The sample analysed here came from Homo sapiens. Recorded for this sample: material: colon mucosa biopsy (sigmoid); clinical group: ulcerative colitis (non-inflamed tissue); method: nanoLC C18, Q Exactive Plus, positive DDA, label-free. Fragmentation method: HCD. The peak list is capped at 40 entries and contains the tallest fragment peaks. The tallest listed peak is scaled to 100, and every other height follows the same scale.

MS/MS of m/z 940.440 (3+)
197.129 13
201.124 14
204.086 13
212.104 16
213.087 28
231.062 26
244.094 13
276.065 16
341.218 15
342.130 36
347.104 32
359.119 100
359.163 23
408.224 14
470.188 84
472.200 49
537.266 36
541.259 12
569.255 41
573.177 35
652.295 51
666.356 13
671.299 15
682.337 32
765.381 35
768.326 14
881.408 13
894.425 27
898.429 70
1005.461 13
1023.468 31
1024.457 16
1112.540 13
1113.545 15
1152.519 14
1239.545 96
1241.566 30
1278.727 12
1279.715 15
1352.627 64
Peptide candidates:
- DDQIQANLPDEQVLSEEEIDENFK picked at isotope +1	probable
Modifications: none
Formula: C119H184N30O49
Share of listed intensity explained: 77%
Backbone bonds with an ion: 14 of 23
Protein match: Calpain-1 catalytic subunit (CAPN1, P07384)
Position in protein: 525-548
Species: Homo sapiens
Neutral mass: 2818.298 Da (M+1 peak)
Ion assignments:
201.124,internal-LS
213.087,internal-PD
231.062,b2
244.094,internal-DQ
341.218,internal-QVL
342.130,internal-PDE
359.119,b3
408.224,y3
470.188,internal-PDEQ
472.200,b4
537.266,y4
569.255,internal-PDEQV
652.295,y5
671.299,b6
682.337,internal-PDEQVL
765.381,y6
768.326,b7-NH3
881.408,b8-NH3
894.425,y7
898.429,b8
1005.461,y8-H2O
1023.468,y8
1152.519,y9
1239.545,b11
1352.627,y11